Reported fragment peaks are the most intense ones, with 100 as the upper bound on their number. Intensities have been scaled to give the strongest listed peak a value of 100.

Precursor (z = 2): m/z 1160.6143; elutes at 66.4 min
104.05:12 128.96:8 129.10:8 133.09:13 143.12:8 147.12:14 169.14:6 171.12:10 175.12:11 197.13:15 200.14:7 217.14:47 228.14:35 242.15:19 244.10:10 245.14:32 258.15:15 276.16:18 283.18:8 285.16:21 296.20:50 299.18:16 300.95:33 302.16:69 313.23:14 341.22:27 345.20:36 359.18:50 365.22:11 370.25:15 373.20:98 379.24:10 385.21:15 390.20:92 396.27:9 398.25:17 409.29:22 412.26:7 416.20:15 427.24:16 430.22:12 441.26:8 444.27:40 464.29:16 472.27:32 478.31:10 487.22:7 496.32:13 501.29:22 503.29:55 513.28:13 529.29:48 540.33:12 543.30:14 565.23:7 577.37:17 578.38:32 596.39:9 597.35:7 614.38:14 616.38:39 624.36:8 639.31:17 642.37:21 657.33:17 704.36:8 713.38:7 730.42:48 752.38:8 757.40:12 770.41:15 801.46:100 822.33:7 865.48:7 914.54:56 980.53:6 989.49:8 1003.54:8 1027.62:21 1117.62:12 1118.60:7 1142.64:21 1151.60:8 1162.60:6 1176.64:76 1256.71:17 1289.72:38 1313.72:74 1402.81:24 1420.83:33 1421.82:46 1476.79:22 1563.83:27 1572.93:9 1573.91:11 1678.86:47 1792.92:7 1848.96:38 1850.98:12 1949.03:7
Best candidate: MIGAVGIDSYGNDIIANLINEK [firm, 99%]
Elemental formula: C101H166N26O34S | Calculated mass: 2319.1780 Da | Precursor mass error: +15.5 ppm | Backbone bonds with an ion: 20 of 21 | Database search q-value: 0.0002 | Source protein: Ribokinase (rbsK, A0A7Z8CX20) | Location: 57-78 | Taxon: Carnobacterium divergens
Annotation: 801.46 -> y7; 373.20 -> b4; 390.20 -> y3; 1313.72 -> y12; 302.16 -> b3; 914.54 -> y8; 503.29 -> y4; 730.42 -> y6; 529.29 -> b6; 217.14 -> a2; 1678.86 -> y15; 444.27 -> a5; 616.38 -> y5; 1848.96 -> y17; 345.20 -> a4; 228.14 -> NL internal; 245.14 -> b2; 472.27 -> b5; 1563.83 -> y14; 341.22 -> NLI internal; 1476.79 -> y13; 501.29 -> a6; 1142.64 -> y10; 642.37 -> b7; 1027.62 -> y9; 285.16 -> GAVG internal; 242.15 -> IGA internal; 276.16 -> y2; 1256.71 -> y11; 258.15 -> y2-H2O; 385.21 -> VGID internal; 147.12 -> y1; 614.38 -> a7; 757.40 -> b8; 104.05 -> immonium M; 171.12 -> IG internal; 244.10 -> NE internal; 143.12 -> IG-CO internal; 1151.60 -> precursor-H2O++; 989.49 -> b10-H2O; 624.36 -> b7-H2O; 129.10 -> y1-H2O; 713.38 -> y6-NH3; 412.26 -> IIAN internal; 200.14 -> NL-CO internal

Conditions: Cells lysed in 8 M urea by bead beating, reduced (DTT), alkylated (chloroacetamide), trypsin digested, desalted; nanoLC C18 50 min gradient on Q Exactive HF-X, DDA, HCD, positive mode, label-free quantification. Sample details: material: bacterial cells; medium: meat simulation medium; time: exponential growth phase. Proteins were digested with trypsin. The spectra come from Q Exactive HF-X, and fragmentation was by HCD.